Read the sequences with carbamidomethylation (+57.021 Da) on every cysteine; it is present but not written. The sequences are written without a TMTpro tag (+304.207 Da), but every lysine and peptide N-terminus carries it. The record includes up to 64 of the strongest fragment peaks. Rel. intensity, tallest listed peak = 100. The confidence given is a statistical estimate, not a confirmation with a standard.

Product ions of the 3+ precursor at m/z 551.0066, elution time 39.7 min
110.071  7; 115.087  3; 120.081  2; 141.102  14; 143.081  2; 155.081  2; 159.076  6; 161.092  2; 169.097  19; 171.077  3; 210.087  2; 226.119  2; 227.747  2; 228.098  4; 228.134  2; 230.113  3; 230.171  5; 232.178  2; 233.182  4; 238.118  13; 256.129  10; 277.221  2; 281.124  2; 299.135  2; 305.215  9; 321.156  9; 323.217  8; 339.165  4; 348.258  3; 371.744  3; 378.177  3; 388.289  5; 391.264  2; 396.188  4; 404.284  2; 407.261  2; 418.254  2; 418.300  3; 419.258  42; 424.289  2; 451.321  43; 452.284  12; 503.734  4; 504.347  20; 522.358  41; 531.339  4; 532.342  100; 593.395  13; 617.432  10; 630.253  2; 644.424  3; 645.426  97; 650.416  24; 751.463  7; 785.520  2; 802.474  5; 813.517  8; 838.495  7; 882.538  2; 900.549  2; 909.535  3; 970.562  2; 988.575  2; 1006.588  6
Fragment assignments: [(451.321, "y1 +K"), (522.358, "y2 +A"), (593.395, "y3 +A"), (650.416, "y4 +G"), (751.463, "y5 +T"), (838.495, "y6 +S"), (909.535, "y7 +A"), (1006.588, "y8 +P"), (419.258, "b1 +N"), (532.342, "b2 +I"), (645.426, "b3 +I"), (813.517, "b5 +PA"), (900.549, "b6 +S"), (988.575, "y8-H2O"), (882.538, "b6-H2O"), (391.264, "a1"), (504.347, "a2"), (617.432, "a3"), (785.520, "a5"), (115.087, "internal AA-CO"), (141.102, "internal PA-CO"), (143.081, "internal AA"), (159.076, "internal AS"), (169.097, "internal PA"), (230.113, "internal TGA"), (238.118, "internal PAS-H2O"), (256.129, "internal PAS"), (305.215, "intact tag")]
Assignment: NIIPASTGAAK
Estimated probability: 0.99
Not ruled out: n/a
Mods: only the fixed ones
Monoisotopic mass: 1649.9962 Da
Error: +1.1 ppm
Explained intensity: 80%
Bond coverage: 10 of 10
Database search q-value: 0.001
Measured neutral mass: 1649.998 Da

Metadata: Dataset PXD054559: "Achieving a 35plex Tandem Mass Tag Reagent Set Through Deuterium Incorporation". Origin (species): Homo sapiens. Recorded for this sample: material: cells. The proteins were cleaved with trypsin. Fragmentation used: HCD.